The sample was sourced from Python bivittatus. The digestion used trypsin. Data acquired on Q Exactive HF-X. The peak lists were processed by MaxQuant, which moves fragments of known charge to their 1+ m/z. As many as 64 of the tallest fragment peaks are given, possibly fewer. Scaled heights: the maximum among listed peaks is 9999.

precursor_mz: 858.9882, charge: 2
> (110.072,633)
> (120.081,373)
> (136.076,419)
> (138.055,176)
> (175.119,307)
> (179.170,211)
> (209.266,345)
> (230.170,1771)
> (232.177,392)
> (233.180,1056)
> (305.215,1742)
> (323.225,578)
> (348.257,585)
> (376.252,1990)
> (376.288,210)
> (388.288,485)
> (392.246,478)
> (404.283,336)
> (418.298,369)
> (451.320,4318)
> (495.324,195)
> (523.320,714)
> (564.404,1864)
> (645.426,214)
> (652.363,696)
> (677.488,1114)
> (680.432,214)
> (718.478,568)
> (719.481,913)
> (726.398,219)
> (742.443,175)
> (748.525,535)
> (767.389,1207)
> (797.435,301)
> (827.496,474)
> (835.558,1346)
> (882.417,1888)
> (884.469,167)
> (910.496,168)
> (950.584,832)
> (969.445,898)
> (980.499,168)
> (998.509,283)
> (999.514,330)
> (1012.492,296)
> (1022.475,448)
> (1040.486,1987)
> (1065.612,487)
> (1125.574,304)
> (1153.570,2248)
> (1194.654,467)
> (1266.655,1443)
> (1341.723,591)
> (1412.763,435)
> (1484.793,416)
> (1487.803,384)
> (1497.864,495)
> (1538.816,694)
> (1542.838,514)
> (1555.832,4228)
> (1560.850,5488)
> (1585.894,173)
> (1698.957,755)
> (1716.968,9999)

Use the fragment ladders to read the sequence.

The precursor's neutral mass is 1715.962 Da, given m/z 858.9882 and charge 2+.

From a start of water plus a proton (19.018), the y ions read from the C-terminal end:
y1 451.320: +432.302 = K(+304.21)
y2 564.404: +113.084 = L/I
y3 677.488: +113.084 = L/I
y4 748.525: +71.037 = A
y5 835.558: +87.033 = S
y6 950.584: +115.026 = D
y7 1065.612: +115.028 = D
y8 1194.654: +129.042 = E
y9 1341.723: +147.069 = F
Last y ion to MH+: 375.25 = A with the terminal +304.21

Reading from the N-terminal end, the b series starts at a proton (1.007):
b1 376.252: +375.245 = A with the terminal +304.21
b2 523.320: +147.068 = F
b3 652.363: +129.043 = E
b4 767.389: +115.026 = D
b5 882.417: +115.028 = D
b6 969.445: +87.028 = S
b7 1040.486: +71.041 = A
b8 1153.570: +113.084 = L/I
b9 1266.655: +113.085 = L/I
MH+ minus water minus the last b ion: 432.30 = K(+304.21)

The matched sequence, (+304.21)-AFEDDSALLK(+304.21), has a theoretical mass of 1715.959 Da. The steps do not tell L from I, so the letters chosen there are not shown by the ladders.

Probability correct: 99%
Assignments: 451.320: y1; 564.404: y2; 677.488: y3; 748.525: y4; 835.558: y5; 950.584: y6; 1065.612: y7; 1194.654: y8; 1341.723: y9; 376.252: b1; 523.320: b2; 652.363: b3; 767.389: b4; 882.417: b5; 969.445: b6; 1040.486: b7; 1153.570: b8; 1266.655: b9; 1022.475: b7-H2O; 348.257: a1; 495.324: a2; 1012.492: a7; 1125.574: a8; 1716.968: precursor; 120.081: F immonium; 305.215: whole tag